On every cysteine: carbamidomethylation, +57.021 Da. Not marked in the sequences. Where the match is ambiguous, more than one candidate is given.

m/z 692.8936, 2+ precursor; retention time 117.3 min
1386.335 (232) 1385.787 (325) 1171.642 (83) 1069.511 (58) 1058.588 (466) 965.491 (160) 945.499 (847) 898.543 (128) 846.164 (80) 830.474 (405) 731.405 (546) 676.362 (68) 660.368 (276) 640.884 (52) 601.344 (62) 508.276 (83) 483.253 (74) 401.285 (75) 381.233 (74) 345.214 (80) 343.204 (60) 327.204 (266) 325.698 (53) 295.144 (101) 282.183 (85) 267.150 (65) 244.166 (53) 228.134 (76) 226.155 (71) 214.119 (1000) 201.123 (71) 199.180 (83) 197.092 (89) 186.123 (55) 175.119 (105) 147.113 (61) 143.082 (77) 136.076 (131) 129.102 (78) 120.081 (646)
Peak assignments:
y1	175.119
y3	401.285
y6	660.368
y7	731.405
y8	830.474
y9	945.499
y10	1058.588
b2	214.119
b3	327.204
b2-17	197.092
a2	186.123
internal NI	228.134
Match: VNILDVASGDLIR
Probability correct: 99%
Close rivals: n/a
Formula: C60H105N17O20
Theoretical neutral mass: 1383.7722 Da
Share of listed intensity explained: 57%
Bonds covered: 8 of 12
Species: Rattus norvegicus
Precursor neutral mass: 1383.773 Da
Order taken from the database: V1-N2, S8-D10

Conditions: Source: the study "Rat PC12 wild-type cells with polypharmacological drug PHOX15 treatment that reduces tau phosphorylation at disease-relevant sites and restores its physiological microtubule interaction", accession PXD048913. Origin (species): Rattus norvegicus. Protease: trypsin. MS used: Q Exactive.